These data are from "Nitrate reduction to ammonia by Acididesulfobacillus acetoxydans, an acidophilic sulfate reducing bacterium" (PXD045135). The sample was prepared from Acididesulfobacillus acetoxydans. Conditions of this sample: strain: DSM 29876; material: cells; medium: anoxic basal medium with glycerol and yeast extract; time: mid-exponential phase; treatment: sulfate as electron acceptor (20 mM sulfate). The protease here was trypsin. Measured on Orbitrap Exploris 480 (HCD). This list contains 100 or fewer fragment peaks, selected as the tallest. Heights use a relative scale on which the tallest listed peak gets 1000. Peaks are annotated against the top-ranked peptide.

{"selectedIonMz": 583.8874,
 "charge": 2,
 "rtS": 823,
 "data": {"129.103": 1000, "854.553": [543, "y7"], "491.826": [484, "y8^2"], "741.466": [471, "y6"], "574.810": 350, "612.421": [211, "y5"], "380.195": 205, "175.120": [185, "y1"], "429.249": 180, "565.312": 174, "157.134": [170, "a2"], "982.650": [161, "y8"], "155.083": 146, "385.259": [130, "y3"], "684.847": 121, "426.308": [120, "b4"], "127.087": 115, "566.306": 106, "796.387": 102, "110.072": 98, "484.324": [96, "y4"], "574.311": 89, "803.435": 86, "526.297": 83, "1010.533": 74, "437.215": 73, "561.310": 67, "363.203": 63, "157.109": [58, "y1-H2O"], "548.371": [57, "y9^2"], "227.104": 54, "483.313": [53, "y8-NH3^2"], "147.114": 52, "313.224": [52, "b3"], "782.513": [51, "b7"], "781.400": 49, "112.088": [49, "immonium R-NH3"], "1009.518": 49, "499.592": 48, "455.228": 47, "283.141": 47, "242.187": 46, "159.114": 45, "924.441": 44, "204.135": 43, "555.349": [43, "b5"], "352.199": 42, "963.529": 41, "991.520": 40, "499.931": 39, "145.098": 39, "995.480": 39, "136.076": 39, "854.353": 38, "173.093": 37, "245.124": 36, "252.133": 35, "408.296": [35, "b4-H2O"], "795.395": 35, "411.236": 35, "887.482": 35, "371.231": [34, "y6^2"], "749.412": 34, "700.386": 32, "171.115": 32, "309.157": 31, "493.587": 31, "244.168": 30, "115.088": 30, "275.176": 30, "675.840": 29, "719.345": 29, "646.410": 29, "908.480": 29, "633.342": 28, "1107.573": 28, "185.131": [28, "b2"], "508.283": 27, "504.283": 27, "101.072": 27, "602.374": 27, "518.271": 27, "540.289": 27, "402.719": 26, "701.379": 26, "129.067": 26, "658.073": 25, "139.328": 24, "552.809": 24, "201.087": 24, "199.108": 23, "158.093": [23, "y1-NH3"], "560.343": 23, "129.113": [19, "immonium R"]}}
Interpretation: AIKLEKVPLR
Conf.: near certain, 99%
Modifications: none
Precursor error: +4.8 ppm
Matched intensity: 38%
Bond coverage: 8 of 9
Order not fixed by the main ion series: P8-L9